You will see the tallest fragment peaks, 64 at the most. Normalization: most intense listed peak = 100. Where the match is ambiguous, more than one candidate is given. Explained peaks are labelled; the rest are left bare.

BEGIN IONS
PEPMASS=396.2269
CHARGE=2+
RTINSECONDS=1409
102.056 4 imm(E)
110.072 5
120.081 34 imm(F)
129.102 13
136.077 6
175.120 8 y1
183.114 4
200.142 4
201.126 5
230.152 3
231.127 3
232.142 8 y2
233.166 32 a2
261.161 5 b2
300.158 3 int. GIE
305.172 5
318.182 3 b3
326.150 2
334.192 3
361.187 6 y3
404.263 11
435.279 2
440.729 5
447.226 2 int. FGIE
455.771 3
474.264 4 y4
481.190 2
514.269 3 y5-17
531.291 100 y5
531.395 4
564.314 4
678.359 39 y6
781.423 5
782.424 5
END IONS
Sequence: LFGIEGR
Confidence: secure
Formula: C36H58N10O10 | Monoisotopic mass: 790.4337 Da | Matched intensity: 73% | Cleavages seen: 6 of 6 | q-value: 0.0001 | Protein match: D-tagatose-1,6-bisphosphate aldolase subunit GatY (DEACI_1561, A0A8S0W2R3) | Organism: Acididesulfobacillus acetoxydans | Precursor neutral mass: 790.439 Da

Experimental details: The sample derives from Acididesulfobacillus acetoxydans. Recorded for this sample: strain: DSM 29876; material: cells; medium: anoxic basal medium with glycerol and yeast extract; time: mid-exponential phase; treatment: nitrate as electron acceptor (20 mM nitrate). The peptides result from digestion with trypsin. The instrument in this experiment was Orbitrap Exploris 480; ions were fragmented by HCD.